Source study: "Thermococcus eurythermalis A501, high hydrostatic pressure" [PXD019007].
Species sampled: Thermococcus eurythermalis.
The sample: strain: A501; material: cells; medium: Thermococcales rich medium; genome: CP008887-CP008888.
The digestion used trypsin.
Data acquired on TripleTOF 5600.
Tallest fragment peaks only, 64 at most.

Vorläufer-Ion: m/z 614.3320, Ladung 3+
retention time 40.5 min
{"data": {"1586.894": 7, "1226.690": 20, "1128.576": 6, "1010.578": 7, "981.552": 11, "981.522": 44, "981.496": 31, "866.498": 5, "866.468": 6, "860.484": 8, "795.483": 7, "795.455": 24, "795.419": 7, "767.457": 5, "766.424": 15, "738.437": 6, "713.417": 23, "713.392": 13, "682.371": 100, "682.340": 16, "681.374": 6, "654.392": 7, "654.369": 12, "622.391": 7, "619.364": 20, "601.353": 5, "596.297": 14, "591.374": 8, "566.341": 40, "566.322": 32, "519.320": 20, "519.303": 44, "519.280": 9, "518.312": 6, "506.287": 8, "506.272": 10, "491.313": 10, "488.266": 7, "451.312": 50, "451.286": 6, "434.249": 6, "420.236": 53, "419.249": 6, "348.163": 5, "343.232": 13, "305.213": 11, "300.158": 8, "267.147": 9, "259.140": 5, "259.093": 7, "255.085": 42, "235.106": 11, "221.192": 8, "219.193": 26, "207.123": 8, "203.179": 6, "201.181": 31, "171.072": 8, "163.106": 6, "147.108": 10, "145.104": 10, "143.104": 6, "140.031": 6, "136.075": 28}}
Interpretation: [iTRAQ8plex]-DVYLADFFDK[iTRAQ8plex]
Conf.: 99%
Elemental formula: C73[13C]14H129N17[15N]2O24
Matched intensity: 47%
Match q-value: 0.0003
Source protein: Uncharacterized protein (TEU_01565, A0A097QRQ2)
Location: 347-356
Residues whose order the peaks leave open: none
Peak assignments: 682.371: b3, 420.236: b1, 451.312: y1, 519.303: b2, 981.522: b6, 566.341: y2, 136.075: imm. Y, 795.455: b4, 713.417: y3, 654.369: a3, 305.213: intact tag, 491.313: a2, 860.484: y4, 488.266: y5++, 1128.576: b7, 866.498: b5, 767.457: a4